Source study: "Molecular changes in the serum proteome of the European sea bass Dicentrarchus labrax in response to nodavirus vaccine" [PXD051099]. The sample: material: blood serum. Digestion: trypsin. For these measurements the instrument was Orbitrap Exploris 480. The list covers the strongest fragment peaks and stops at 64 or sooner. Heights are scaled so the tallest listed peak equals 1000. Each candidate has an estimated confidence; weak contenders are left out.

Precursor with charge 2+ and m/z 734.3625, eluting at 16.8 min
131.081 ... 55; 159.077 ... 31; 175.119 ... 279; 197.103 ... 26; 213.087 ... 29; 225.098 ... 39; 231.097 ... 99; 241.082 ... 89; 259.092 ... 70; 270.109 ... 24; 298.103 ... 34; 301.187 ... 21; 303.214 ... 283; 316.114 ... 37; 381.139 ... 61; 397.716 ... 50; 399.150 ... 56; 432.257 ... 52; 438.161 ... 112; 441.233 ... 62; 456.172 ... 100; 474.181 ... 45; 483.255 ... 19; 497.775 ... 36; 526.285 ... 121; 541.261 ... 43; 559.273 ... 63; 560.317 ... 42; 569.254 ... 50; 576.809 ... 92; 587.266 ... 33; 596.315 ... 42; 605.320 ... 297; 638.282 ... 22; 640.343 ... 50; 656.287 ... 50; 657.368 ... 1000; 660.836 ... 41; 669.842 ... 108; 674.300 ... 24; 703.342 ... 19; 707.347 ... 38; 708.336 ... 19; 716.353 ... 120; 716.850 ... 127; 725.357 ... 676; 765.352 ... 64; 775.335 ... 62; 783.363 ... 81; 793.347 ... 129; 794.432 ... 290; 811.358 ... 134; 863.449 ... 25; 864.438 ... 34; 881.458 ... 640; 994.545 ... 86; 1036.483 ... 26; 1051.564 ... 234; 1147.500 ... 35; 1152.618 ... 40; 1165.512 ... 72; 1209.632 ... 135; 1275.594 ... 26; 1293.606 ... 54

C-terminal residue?
Arginine, written R.

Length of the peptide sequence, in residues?
Residues: 13.

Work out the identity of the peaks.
[(175.119, "y1 +R"), (303.214, "y2 +K"), (432.257, "y3 +E"), (560.317, "y4 +Q"), (657.368, "y5 +P"), (794.432, "y6 +H"), (397.716, "y6^2"), (881.458, "y7 +S"), (441.233, "y7^2"), (994.545, "y8 +I"), (497.775, "y8^2"), (1051.564, "y9 +G"), (526.285, "y9^2"), (1152.618, "y10 +T"), (576.809, "y10^2"), (1209.632, "y11 +G"), (605.320, "y11^2"), (669.842, "y12^2 +E"), (259.092, "b2 +EE"), (316.114, "b3 +G"), (474.181, "b5 +TG"), (587.266, "b6 +I"), (674.300, "b7 +S"), (811.358, "b8 +H"), (1165.512, "b11 +PQE"), (1293.606, "b12 +K"), (640.343, "y5-NH3"), (863.449, "y7-H2O"), (864.438, "y7-NH3"), (596.315, "y11-H2O^2"), (660.836, "y12-H2O^2"), (241.082, "b2-H2O"), (298.103, "b3-H2O"), (399.150, "b4-H2O"), (456.172, "b5-H2O"), (569.254, "b6-H2O"), (656.287, "b7-H2O"), (793.347, "b8-H2O"), (1147.500, "b11-H2O"), (1275.594, "b12-H2O"), (231.097, "a2"), (559.273, "a6"), (783.363, "a8"), (725.357, "parent-H2O^2"), (131.081, "int GT-CO"), (159.077, "int GT"), (197.103, "int SH-CO"), (225.098, "int SH"), (483.255, "int PQEK")]

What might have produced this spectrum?
- EEGTGISHPQEKR (confidence 99%)